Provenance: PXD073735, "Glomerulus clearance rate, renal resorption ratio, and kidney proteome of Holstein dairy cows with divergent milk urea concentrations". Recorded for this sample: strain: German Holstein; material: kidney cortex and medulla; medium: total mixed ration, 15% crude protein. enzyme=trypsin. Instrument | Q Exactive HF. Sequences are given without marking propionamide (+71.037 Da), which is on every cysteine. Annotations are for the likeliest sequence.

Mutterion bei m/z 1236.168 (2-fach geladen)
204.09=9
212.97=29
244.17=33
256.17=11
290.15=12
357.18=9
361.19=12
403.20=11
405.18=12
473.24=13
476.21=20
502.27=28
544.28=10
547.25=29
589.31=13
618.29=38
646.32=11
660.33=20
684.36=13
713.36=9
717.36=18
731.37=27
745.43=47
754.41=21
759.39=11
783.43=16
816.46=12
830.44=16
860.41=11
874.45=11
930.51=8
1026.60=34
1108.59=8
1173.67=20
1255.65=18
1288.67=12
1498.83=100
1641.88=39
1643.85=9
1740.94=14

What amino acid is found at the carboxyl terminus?
Lysine, symbol K.

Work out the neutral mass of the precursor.
Using (m/z − 1.00728) × 2, the mass is 2470.321 Da.

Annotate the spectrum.
244.17: y2 +PK
745.43: y7
816.46: y8 +A
1026.60: y10 +PL
1173.67: y11 +F
1288.67: y12 +D
1498.83: y14 +PI
1641.88: y15 +E(me)
1740.94: y16 +V
1108.59: y21++
256.17: b3 +IAA
589.31: b6 +FAD
660.33: b7 +A
731.37: b8 +A
830.44: b9 +V
713.36: b8-H2O
290.15: int(AAF)
357.18: int(DAAV)
361.19: int(AAFA)
403.20: int(APAY)
405.18: int(AFAD)
473.24: int(PIDF)

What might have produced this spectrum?
IAAFADAAVE(me)PIDFPLAPAYAVPK
Reliability: 0.90
Close rivals: n/a

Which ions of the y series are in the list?
y2, y7, y8, y10, y11, y12, y14, y15, y16 and y21.

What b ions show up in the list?
b3, b6, b7, b8 and b9.

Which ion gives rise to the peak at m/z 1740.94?
It is y16 at m/z 1740.94: the last 16 residues (VEPIDFPLAPAYAVPK), charge 1+.

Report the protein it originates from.
Acetyl-CoA acetyltransferase, mitochondrial (ACAT1, Q29RZ0), residues 307 to 330.